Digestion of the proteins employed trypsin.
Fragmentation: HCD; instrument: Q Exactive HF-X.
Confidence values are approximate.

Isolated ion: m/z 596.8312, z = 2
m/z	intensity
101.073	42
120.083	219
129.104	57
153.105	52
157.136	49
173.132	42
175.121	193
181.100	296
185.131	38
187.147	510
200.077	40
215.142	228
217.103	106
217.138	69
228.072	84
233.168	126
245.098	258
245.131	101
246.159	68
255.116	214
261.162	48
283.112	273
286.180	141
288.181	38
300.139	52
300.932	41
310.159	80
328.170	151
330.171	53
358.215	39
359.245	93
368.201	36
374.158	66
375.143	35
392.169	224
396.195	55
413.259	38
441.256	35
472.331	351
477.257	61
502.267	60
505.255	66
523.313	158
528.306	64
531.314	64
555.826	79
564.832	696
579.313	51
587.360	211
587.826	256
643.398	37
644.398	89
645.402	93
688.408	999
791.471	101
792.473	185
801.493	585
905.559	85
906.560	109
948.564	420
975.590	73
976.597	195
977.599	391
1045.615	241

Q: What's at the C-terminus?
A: Arginine, symbol R.

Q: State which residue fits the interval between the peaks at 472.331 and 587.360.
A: A difference of 115.029 is observed; it matches aspartate (D), residue mass 115.027.

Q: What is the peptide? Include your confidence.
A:
  M[+15.9949]PFITDILAR [99%]

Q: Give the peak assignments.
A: 175.12 y1; 246.16 y2; 359.25 y3; 472.33 y4; 587.36 y5; 688.41 y6; 801.49 y7; 948.56 y8; 1045.62 y9; 523.31 y9^2; 245.10 b2; 392.17 b3; 505.26 b4; 181.10 b2-CH4SO; 328.17 b3-CH4SO; 374.16 b3-H2O; 441.26 b4-CH4SO; 217.10 a2; 477.26 a4; 564.83 precursor-CH4SO^2; 587.83 precursor-H2O^2; 157.14 internal-LA-CO; 185.13 internal-LA; 187.15 internal-IT-CO; 215.14 internal-IT; 217.14 internal-PF-CO; 233.17 internal-FI-CO; 245.13 internal-PF; 261.16 internal-FI; 330.17 internal-ITD; 358.22 internal-PFI; 120.08 imm. F